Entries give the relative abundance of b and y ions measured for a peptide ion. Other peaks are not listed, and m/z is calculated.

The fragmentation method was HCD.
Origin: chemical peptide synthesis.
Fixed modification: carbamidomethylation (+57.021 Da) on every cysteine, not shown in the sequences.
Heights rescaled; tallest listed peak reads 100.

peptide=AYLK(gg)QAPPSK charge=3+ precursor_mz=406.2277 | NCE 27
147.113 9 y1
214.629 14 y4(2+)
234.145 8 y2
235.108 25 b2
295.668 2 b4(2+)
314.177 1 y6(2+)
331.198 32 y3
348.192 5 b3
359.698 1 b5(2+)
395.216 1 b6(2+)
428.250 100 y4
435.246 10 y7(2+)
491.788 13 y8(2+)
499.287 21 y5
573.319 2 y9(2+)
590.330 3 b4
627.346 11 y6
718.388 5 b5
789.425 2 b6
869.484 2 y7

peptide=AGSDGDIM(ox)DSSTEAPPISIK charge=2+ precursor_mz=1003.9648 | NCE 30
147.113 5 y1
260.197 4 y2
331.125 1 b4
347.229 21 y3
503.173 12 b6
557.366 11 y5
616.257 8 b7
654.419 100 y6
725.456 21 y7
763.293 4 b8
854.498 7 y8
878.320 4 b9
939.935 2 y18(2+)
955.546 11 y9
965.352 1 b10
1042.578 12 y10
1129.610 15 y11
1244.637 19 y12
1282.474 3 b13
1353.511 9 b14
1391.672 18 y13
1504.756 5 y14

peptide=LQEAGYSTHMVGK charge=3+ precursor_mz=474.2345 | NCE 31
147.113 40 y1
152.105 2 y3(2+)
204.134 100 y2
242.150 71 b2
286.155 12 y5(2+)
303.203 49 y3
336.679 7 y6(2+)
371.193 12 b3
380.195 25 y7(2+)
434.243 49 y4
461.726 29 y8(2+)
490.237 58 y9(2+)
499.251 2 b5
525.755 53 y10(2+)
571.302 50 y5
590.277 18 y11(2+)
672.350 38 y6
759.382 78 y7
922.445 16 y8
979.467 35 y9
1050.504 15 y10
1179.546 1 y11

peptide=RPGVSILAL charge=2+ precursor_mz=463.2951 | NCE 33
132.102 50 y1
203.139 41 y2
254.161 1 b2
305.687 3 b6(2+)
316.223 1 y3
362.229 6 b7(2+)
397.748 3 b8(2+)
410.251 2 b4
497.283 21 b5
610.367 100 b6
723.451 79 b7
794.488 38 b8

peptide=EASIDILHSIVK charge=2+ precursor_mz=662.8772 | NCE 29
147.113 100 y1
201.087 24 b2
246.181 26 y2
288.119 34 b3
446.297 19 y4
516.230 22 b5
562.837 75 y10(2+)
583.356 33 y5
598.356 21 y11(2+)
696.440 71 y6
809.524 30 y7
879.457 13 b8
924.551 95 y8
1037.635 30 y9
1124.667 35 y10
1178.642 23 b11

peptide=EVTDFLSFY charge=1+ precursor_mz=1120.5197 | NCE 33
182.081 7 y1
229.118 32 b2
329.150 28 y2
445.193 100 b4
592.261 61 b5
705.345 21 b6
792.377 8 b7

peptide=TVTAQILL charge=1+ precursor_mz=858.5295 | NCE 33
201.123 68 b2
245.186 12 y2
302.171 63 b3
373.208 38 b4
501.267 100 b5
614.351 75 b6

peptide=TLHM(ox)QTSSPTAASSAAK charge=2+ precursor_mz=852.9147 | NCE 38
147.113 31 y1
218.150 30 y2
289.187 17 y3
352.198 100 b3
376.219 24 y4
463.251 38 y5
499.233 15 b4
534.288 26 y6
550.756 5 b10(2+)
586.274 11 b11(2+)
605.325 16 y7
627.292 8 b5
728.340 5 b6
745.849 15 y15(2+)
802.391 4 y16(2+)
803.426 47 y9
815.372 3 b7
890.458 18 y10
902.404 13 b8
977.490 20 y11
1078.537 32 y12
1171.541 4 b11
1206.596 18 y13
1353.631 4 y14